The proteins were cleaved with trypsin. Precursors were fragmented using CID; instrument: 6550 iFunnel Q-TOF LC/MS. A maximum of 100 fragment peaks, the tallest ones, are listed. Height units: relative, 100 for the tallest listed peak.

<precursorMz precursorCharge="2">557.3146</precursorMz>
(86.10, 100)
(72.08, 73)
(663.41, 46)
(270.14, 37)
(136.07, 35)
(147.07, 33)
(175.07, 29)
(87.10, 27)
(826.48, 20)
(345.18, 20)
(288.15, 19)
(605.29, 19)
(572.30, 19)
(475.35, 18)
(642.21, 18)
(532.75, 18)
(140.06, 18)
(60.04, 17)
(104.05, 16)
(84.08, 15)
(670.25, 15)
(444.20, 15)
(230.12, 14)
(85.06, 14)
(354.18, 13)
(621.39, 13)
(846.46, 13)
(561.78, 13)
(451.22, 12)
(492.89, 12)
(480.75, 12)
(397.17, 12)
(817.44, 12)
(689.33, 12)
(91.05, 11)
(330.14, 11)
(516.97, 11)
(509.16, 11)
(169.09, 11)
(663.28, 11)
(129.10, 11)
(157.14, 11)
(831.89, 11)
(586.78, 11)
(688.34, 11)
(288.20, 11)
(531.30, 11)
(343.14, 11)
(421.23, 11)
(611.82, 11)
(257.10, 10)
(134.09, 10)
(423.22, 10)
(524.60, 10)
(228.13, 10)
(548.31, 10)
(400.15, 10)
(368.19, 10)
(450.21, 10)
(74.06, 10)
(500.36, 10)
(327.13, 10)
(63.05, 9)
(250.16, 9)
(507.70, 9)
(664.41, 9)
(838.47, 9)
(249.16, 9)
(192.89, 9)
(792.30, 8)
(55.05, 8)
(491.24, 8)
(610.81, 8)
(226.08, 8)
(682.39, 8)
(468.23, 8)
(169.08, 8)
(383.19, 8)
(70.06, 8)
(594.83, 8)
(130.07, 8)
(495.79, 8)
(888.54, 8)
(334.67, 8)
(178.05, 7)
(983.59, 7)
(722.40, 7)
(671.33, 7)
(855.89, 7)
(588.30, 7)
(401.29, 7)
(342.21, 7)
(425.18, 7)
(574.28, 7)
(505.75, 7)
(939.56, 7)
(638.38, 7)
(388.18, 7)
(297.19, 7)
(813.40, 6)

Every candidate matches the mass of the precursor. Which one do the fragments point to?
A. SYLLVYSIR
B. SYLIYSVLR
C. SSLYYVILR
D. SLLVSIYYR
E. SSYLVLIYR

C, SSLYYVILR. Matches (b and y ions) = 1 for A, 1 for B, 9 for C, 0 for D and 4 for E.

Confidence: good
Fragment ions:
60.04: a(1)
72.08: Imm-V
86.10: Imm-L/I
136.07: Imm-Y
147.07: a(2)
175.07: b(2)
270.14: b(3)-H2O
288.15: b(3)
288.20: y(2)
401.29: y(3)
423.22: a(4)
451.22: b(4)
500.36: y(4)
548.31: parent-H2O++
663.41: y(5)
826.48: y(6)
939.56: y(7)